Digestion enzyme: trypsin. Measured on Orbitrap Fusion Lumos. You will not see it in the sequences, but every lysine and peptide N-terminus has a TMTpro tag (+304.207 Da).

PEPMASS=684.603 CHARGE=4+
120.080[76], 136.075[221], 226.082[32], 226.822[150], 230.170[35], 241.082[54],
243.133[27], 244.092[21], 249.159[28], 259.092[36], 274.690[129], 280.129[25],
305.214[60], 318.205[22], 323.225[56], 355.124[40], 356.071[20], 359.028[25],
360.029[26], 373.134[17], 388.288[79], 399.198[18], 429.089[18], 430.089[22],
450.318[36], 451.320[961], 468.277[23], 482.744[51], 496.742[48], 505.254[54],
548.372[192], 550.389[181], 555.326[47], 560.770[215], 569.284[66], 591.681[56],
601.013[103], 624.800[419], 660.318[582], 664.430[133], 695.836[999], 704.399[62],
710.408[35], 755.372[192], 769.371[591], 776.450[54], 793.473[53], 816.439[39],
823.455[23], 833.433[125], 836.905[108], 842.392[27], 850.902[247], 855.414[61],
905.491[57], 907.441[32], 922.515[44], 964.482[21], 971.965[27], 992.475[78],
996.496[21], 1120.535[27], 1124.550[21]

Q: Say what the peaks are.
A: 120.080 -> Imm-F; 136.075 -> Imm-Y; 226.082 -> int(EN-H2O); 241.082 -> int(EE-H2O); 243.133 -> int(IE); 244.092 -> int(EN); 259.092 -> int(EE); 305.214 -> intact tag; 355.124 -> int(EEN-H2O); 373.134 -> int(EEN); 399.198 -> int(QQAA); 451.320 -> y1; 468.277 -> b1; 496.742 -> b6(2+); 550.389 -> y2; 560.770 -> b7(2+); 624.800 -> b8(2+); 660.318 -> b9(2+); 664.430 -> y3; 695.836 -> b10(2+); 769.371 -> b11(2+); 776.450 -> y4-NH3; 793.473 -> y4; 842.392 -> b12-NH3(2+); 850.902 -> b12(2+); 855.414 -> b5; 905.491 -> y5-NH3; 907.441 -> b13(2+); 922.515 -> y5; 964.482 -> a6; 971.965 -> b14(2+); 992.475 -> b6; 1120.535 -> b7

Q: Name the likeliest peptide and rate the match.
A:
1. YGENSHQQAAFYIEENVK	almost certain
Likely interfering peptide: NLDGEYQLYDSK/3 at m/z 685.03, with 816.439 -> y4; 833.433 -> b5; 996.496 -> b6; 1124.550 -> b7